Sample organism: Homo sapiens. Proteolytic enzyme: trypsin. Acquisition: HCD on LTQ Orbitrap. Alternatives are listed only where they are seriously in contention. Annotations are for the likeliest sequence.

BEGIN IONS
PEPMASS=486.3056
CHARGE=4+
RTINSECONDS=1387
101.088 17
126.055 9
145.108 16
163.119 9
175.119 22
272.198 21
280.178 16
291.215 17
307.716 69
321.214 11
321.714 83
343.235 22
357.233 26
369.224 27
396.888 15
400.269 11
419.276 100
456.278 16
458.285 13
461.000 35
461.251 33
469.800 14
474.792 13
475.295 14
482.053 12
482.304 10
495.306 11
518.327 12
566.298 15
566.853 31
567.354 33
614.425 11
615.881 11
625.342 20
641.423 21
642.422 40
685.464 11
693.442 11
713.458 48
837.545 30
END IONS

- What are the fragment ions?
  145.11	intact tag
175.12	y1
321.21	y4 2+
321.71	b4 2+
357.23	b5 2+
369.22	y3
419.28	y6 2+
469.80	y7 2+
482.05	parent-NH3 4+
482.30	parent-NH3 4+ 13C
518.33	y8 2+
566.85	y9 2+
567.35	y9 2+ 13C
614.43	a4
641.42	y4
642.42	b4
685.46	a5
713.46	b5
837.55	y6

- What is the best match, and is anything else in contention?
  [iTRAQ4plex]-K[iTRAQ4plex]GPAAPPPTPVK[iTRAQ4plex]PPR 0.99

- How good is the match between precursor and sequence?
  Since the calculated m/z is 486.3045, the error works out to +2.2 ppm.

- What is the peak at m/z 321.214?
  For m/z 321.214, the assignment is y4 2+: the last 4 residues (KPPR), charge 2+.